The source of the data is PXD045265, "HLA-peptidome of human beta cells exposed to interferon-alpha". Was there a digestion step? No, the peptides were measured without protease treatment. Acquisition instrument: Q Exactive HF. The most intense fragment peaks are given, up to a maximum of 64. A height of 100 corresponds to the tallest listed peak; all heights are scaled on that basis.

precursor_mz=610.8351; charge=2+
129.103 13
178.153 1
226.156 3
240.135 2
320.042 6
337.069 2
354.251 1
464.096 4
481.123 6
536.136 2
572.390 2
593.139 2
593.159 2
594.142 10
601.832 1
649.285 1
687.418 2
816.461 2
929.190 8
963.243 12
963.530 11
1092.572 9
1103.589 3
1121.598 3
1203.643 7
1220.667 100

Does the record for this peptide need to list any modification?
No, none to report.

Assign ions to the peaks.
240.14,b2-H2O
572.39,y5
601.83,prec-H2O++
649.29,b5
687.42,y6
816.46,y7
963.53,y8
1092.57,y9
1103.59,b9
1220.67,prec

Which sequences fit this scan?
KEFEDAVRKV
Estimated confidence: 99%

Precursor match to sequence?
Error in ppm: -0.4 (calculated m/z 610.8353).